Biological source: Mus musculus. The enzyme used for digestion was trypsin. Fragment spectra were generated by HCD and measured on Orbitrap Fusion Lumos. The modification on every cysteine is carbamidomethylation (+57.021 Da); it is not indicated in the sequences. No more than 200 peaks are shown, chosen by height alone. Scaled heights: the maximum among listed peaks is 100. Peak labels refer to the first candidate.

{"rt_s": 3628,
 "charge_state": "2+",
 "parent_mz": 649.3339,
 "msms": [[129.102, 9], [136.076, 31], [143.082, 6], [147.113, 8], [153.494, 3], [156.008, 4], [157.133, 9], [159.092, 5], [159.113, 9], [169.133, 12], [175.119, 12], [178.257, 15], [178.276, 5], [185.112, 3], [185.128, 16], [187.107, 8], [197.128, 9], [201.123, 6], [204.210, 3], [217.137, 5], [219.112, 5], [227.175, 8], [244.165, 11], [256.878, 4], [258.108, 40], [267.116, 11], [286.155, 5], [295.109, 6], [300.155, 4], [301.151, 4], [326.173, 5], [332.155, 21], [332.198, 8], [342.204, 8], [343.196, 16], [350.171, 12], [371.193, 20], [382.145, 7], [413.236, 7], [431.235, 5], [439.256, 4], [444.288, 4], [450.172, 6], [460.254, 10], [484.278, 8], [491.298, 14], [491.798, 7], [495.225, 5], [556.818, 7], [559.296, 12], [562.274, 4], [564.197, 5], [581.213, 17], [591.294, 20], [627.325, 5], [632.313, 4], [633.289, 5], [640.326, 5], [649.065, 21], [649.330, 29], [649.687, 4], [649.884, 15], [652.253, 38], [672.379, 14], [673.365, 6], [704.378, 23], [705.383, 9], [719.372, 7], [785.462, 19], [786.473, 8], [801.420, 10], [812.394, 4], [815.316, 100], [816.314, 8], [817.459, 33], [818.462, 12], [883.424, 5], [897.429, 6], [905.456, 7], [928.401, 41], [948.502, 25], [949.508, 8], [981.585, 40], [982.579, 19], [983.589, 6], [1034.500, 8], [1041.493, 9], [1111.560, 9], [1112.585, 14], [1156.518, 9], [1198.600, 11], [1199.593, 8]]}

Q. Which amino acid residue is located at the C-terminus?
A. Lysine, symbol K.

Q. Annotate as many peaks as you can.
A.
y1-H2O+ 129.102
Y immonium 136.076
y1+ 147.113
a2+ 159.113
b2+ 187.107
y3+ 332.198
b3+ 350.171
internal-SYM 382.145
y4+ 460.254
internal-SYML 495.225
y5+ 591.294
prec-H2O++ 640.326
y6+ 704.378
y6+ iso1 705.383
y7+ 817.459
y7+ iso1 818.462
y8+ 948.502
y8+ iso1 949.508
y9+ 1111.560
y10+ 1198.600
y10+ iso1 1199.593

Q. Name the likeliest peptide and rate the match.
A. VSYMLLMQGQK
Confidence: secure, 99%
Probable co-eluting peptide: ALMPVLLQGQAR (2+), giving y1+ 175.119, b2+ 185.128, y4+ 431.235, y5+ 559.296, y6+ 672.379, y7+ 785.462, y9+ 981.585